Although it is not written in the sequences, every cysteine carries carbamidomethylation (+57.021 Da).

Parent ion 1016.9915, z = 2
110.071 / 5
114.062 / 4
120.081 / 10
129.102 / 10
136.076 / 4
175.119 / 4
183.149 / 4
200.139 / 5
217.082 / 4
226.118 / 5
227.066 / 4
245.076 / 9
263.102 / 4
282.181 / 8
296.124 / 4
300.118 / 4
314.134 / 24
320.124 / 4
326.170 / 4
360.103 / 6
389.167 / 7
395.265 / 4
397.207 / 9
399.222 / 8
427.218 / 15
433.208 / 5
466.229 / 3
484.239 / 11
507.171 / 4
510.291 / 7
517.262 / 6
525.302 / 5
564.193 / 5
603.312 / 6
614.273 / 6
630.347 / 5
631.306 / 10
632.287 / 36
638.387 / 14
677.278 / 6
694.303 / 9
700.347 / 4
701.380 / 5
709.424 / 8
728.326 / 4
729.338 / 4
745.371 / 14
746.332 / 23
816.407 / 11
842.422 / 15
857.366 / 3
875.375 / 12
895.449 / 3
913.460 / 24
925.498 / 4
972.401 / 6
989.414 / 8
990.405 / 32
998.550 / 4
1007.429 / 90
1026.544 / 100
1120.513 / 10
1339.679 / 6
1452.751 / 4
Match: TSEAKDPIAIPTDLGFDEN
Match confidence: 0.99
Mass error: +2.3 ppm | Explained intensity: 74% | Bond coverage: 9 of 18 | Precursor neutral mass: 2031.968 Da | Specificity: one end was not made by the enzyme | Order not shown by the fragments: T1-A4, P11-D13, G15-N19
Assigned peaks:
  694.30 y6
  1007.43 y9
  1120.51 y10
  389.17 b4
  517.26 b5
  632.29 b6
  729.34 b7
  842.42 b8
  913.46 b9
  1026.54 b10
  1339.68 b13
  1452.75 b14
  245.08 y2-NH3
  360.10 y3-NH3
  507.17 y4-NH3
  564.19 y5-NH3
  677.28 y6-NH3
  989.41 y9-H2O
  990.41 y9-NH3
  300.12 b3-H2O
  614.27 b6-H2O
  895.45 b9-H2O
  998.55 a10
  200.14 internal AK
  217.08 internal SE
  263.10 internal FD
  282.18 internal PIA
  296.12 internal PTD-H2O
  314.13 internal PTD
  320.12 internal GFD
  326.17 internal DPI
  395.27 internal PIAI
  397.21 internal DPIA
  427.22 internal IPTD
  433.21 internal DLGF
  484.24 internal PTDLG
  631.31 internal PTDLGF
  120.08 immonium F

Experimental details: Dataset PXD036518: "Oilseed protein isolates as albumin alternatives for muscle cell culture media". Sample details: organism: Brassica napus; material: rapeseed protein isolate; extract: alkaline extraction, acid precipitation, soluble at pH 7.2, ultrafiltration 3 kDa. Proteins were proteolysed with trypsin. MS instrument: Orbitrap Exploris 480 | fragmentation: HCD.